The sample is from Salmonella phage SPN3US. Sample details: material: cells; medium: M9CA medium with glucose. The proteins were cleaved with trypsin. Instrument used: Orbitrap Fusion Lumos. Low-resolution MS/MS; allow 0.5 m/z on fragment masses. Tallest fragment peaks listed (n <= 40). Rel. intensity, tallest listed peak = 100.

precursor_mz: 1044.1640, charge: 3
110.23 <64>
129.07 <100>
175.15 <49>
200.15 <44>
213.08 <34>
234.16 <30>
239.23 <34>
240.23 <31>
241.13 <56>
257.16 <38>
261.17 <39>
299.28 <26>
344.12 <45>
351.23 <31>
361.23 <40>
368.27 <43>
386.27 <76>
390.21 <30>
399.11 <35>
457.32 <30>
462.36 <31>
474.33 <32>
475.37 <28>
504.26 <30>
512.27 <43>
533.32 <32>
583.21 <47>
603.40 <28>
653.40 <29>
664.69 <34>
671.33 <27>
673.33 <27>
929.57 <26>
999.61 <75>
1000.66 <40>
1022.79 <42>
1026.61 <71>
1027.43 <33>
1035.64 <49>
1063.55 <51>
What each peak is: 175.15 -> y1 +R; 361.23 -> y3 +GE; 474.33 -> y4 +L; 673.33 -> y6 +QA; 1063.55 -> y10; 257.16 -> b2 +KQ; 129.07 -> b2++; 386.27 -> b3 +E; 368.27 -> b3-H2O; 110.23 -> Imm-H
Likeliest peptide: KQEPYENVTLDVEEQHQGSVM[+15.9949]QALGER (probable)
Formula: C131H208N38O49S | Theoretical neutral mass: 3129.4673 Da | Mass error: +0.9 ppm | Share of listed intensity explained: 32% | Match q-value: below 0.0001 | Observed mass: 3129.470 Da